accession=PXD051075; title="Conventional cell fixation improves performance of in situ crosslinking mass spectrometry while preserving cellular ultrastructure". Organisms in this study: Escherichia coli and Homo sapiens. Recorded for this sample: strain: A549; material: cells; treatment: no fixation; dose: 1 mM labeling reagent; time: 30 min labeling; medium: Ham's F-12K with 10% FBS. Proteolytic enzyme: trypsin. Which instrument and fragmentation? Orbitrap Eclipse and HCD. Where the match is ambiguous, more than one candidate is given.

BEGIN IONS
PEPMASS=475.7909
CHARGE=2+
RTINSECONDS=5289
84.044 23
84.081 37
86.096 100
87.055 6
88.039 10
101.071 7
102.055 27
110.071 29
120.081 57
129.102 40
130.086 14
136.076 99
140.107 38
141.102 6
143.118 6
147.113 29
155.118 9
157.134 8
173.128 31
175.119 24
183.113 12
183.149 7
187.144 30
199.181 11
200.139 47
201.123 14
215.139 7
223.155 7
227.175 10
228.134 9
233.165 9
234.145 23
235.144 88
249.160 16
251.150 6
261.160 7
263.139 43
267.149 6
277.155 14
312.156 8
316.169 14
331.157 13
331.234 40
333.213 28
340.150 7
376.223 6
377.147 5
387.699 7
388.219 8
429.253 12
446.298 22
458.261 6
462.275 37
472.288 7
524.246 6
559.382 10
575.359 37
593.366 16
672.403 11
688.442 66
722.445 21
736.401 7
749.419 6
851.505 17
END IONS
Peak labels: 86.10 = immonium L/I, 136.08 = immonium Y, 235.14 = a2, 688.44 = y5, 263.14 = b2, 129.10 = y1-H2O, 331.23 = y2, 84.08 = immonium K-NH3, 575.36 = y4, 462.28 = y3, 147.11 = y1, 851.51 = y6, 249.16 = int YL-CO, 277.16 = int YL, 316.17 = int MK(prop), 130.09 = y1-NH3, 429.25 = int LMK(prop), 199.18 = int LL-CO, 227.18 = int LL, 376.22 = b3
Call: VYLLMK(prop)K (fairly confident, 90%)
Mods: propionylation on K6; Error: +0.2 ppm; Intensity explained: 53%; Bonds covered: 6 of 6; Protein's organism: Homo sapiens; Precursor neutral mass: 949.567 Da